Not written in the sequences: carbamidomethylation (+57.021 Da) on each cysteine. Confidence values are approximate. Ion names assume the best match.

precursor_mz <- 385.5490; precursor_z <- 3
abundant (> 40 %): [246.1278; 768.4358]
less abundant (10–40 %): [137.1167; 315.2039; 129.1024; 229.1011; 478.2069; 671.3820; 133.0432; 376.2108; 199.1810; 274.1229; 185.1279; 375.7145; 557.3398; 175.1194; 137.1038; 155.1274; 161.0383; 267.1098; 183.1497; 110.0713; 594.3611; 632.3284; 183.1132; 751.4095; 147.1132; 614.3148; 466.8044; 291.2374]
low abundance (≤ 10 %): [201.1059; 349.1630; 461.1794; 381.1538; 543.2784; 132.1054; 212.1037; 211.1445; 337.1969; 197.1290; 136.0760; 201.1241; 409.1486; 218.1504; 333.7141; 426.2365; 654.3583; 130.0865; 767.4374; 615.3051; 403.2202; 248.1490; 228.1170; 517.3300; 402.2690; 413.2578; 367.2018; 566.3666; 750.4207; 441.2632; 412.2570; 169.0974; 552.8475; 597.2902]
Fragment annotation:
155.1274	y(1)
291.2374	y(2)
557.3398	y(4)
671.3820	y(5)
768.4358	y(6)
441.2632	y(7)(2+)
274.1229	b(2)
137.1167	y(1)-H2O
402.2690	y(3)-H2O
654.3583	y(5)-NH3
750.4207	y(6)-H2O
751.4095	y(6)-NH3
375.7145	y(6)-H2O(2+)
376.2108	y(6)-NH3(2+)
133.0432	a(1)
246.1278	a(2)
349.1630	internal PNH
381.1538	internal NHE
403.2202	internal HEK(+8)
478.2069	internal PNHE
614.3148	internal PNHEK(+8)
110.0713	Imm-H
Best match: CIIPNHEK(+8)K(+8)
How sure: firm, 99%
Mass error: +0.3 ppm | Bond coverage: 6 of 8 | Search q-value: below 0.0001 | Protein: Myosin-9 (MYH9, P35579) | Neutral mass: 1153.625 Da | Residues whose order the peaks leave open: C1-I2, H6-E7

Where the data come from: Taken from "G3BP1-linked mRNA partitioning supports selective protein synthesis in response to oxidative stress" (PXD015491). Species: Homo sapiens. Experimental condition: strain: PC-3; material: cells; extract: streptavidin pull-down of APEX-biotinylated proteins; silac mix: light empty-vector APEX control and heavy APEX-G3BP1. Proteins were proteolysed with trypsin. These are HCD spectra acquired on Orbitrap Fusion Lumos.